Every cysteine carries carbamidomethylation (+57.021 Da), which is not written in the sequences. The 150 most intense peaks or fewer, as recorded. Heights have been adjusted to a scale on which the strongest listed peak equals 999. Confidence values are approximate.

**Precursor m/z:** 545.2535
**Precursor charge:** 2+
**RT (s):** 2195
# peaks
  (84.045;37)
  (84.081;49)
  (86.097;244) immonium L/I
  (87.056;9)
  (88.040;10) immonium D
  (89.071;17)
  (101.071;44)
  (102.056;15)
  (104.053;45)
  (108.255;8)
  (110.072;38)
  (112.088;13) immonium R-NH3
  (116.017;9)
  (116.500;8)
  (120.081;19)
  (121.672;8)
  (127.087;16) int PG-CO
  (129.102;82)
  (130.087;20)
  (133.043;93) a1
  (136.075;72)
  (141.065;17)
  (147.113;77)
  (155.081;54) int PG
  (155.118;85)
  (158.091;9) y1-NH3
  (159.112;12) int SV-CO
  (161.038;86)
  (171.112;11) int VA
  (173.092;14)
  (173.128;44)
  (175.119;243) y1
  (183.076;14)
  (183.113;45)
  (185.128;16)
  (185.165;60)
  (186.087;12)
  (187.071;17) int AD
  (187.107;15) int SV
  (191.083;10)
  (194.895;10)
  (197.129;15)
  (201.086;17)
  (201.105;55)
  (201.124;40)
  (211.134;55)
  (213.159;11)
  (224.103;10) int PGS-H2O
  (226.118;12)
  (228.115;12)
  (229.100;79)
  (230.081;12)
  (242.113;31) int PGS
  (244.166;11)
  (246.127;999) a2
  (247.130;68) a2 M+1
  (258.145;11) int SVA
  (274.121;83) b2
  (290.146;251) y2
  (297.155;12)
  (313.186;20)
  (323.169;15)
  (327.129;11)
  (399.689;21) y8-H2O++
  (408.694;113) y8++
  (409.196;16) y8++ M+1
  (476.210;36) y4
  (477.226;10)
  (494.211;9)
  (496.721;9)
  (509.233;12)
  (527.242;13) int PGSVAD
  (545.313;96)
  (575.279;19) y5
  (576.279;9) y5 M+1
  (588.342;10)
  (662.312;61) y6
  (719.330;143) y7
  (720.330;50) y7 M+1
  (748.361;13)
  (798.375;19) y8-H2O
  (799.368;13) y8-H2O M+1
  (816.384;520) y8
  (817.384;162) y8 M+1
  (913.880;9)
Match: CIPGSVADDR (prob. 99%)
Mods: only the fixed ones; Intensity explained: 69%; Precursor neutral mass: 1088.492 Da; Termini: one end was not made by the enzyme; Order not fixed by the main ion series: C1-I2, A7-D8

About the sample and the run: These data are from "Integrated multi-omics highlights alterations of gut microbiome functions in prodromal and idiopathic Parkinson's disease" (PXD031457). Recorded for this sample: organism: human gut metagenome; material: feces. Enzyme: trypsin. MS used: Q Exactive HF.